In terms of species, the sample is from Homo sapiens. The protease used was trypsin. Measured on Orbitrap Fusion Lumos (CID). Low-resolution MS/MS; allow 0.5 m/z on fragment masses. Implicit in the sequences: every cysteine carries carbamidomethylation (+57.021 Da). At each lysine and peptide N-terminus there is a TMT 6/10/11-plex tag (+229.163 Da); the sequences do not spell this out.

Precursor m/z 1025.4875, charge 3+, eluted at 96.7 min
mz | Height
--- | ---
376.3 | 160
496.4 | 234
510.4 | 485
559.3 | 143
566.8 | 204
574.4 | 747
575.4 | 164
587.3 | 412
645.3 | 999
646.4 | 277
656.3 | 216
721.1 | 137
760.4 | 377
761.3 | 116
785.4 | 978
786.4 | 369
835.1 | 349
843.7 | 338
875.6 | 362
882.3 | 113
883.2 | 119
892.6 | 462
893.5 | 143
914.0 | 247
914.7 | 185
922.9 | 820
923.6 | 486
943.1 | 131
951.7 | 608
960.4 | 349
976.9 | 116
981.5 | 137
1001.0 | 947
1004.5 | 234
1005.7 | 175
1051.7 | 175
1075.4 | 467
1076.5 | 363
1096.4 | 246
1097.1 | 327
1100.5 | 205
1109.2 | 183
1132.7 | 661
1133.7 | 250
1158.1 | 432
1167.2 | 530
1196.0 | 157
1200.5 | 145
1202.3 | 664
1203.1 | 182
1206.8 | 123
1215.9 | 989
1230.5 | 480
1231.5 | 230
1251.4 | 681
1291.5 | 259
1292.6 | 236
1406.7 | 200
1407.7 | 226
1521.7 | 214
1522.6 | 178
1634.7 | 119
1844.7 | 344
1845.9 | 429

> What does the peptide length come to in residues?
The peptide is 23 residues long.

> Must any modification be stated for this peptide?
Yes, the peptide carries phosphorylation on S4.

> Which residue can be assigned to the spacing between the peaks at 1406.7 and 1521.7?
The step is 115.0; aspartate (D) has residue mass 115.0 and matches it.

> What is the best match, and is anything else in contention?
* IEDS[Phospho]EPHIPLIDDTDAEDDAPTK | 0.99

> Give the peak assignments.
376.3 [y1+]; 574.4 [y3+]; 645.3 [y4+]; 760.4 [y5+]; 875.6 [y6+]; 1004.5 [y7+]; 1075.4 [y8+]; 1291.5 [y10+]; 1406.7 [y11+]; 1521.7 [y12+]; 1634.7 [y13+]; 1844.7 [y15+]; 922.9 [y15++]; 1096.4 [y18++]; 587.3 [b3+]; 883.2 [b5+]; 1230.5 [b8+]; 721.1 [b10++]; 835.1 [b12++]; 892.6 [b13++]; 943.1 [b14++]; 1001.0 [b15++]; 1100.5 [b17++]; 1158.1 [b18++]; 1215.9 [b19++]; 1251.4 [b20++]; 914.0 [y15-H2O++]; 656.3 [b4-H3PO4+]; 785.4 [b5-H3PO4+]; 882.3 [b6-H3PO4+]; 510.4 [b7-H3PO4++]; 1132.7 [b8-H3PO4+]; 566.8 [b8-H3PO4++]; 843.7 [b13-H3PO4++]; 951.7 [b15-H3PO4++]; 1051.7 [b17-H3PO4++]; 1109.2 [b18-H3PO4++]; 1202.3 [b20-H3PO4++]; 559.3 [a3+ or b7++]; 575.4 [y3+ isotope]; 646.4 [y4+ isotope]; 786.4 [b5-H3PO4+ isotope]; 1076.5 [y8+ isotope]; 1133.7 [b8-H3PO4+ isotope]; 1231.5 [b8+ isotope]; 1292.6 [y10+ isotope]; 1522.6 [y12+ isotope]; 1845.9 [y15+ isotope]

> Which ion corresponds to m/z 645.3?
The signal at m/z 645.3 is annotated y4+: the last 4 residues (APTK), charge 1+.

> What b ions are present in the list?
b3, b5, b8, b10, b12, b13, b14, b15, b17, b18, b19 and b20.

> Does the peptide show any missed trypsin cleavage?
Missed cleavages: none.

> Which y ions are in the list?
y1, y3, y4, y5, y6, y7, y8, y10, y11, y12, y13, y15 and y18.